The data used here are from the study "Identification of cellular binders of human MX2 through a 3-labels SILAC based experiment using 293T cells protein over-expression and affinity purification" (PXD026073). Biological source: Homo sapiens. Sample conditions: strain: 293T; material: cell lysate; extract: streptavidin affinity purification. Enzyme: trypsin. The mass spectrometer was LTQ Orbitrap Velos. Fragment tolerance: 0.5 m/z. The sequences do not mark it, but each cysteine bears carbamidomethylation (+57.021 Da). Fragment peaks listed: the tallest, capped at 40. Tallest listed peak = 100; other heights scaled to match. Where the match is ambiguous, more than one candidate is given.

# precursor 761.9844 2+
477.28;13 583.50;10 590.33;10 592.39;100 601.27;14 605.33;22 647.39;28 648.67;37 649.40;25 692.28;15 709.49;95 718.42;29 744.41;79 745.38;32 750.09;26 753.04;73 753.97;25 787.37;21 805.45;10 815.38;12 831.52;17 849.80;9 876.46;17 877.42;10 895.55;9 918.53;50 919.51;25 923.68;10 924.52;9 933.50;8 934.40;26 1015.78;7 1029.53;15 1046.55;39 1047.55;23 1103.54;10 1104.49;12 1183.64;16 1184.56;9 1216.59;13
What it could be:
  LLIHQSLAGGIIGVK(+4.03) (0.99)
PTMs: a SILAC label on K15
Elemental formula: C70H119[2H]4N19O18
Calculated mass: 1521.9545 Da
Backbone bonds with an ion: 10 of 14
Protein match: Heterogeneous nuclear ribonucleoprotein K (HNRNPK, P61978)
Location: 149-163
Neutral mass: 1521.954 Da
Fragment ions: b4+ (477.28); y6+ (590.33); y12++ (592.39); b5+ (605.33); y7+ (647.39); y13++ (648.67); b6+ (692.28); y8+ (718.42); p-H2O++ (753.04); b7-H2O+ (787.37); b7+ (805.45); y9+ (831.52); b8+ (876.46); b8+ M+1 (877.42); y10+ (918.53); y10+ M+1 (919.51); b9+ (933.50); y11-NH3+ (1029.53); y11+ (1046.55); y11+ M+1 (1047.55); b11+ (1103.54); y12+ (1183.64); y12+ M+1 (1184.56); b12+ (1216.59)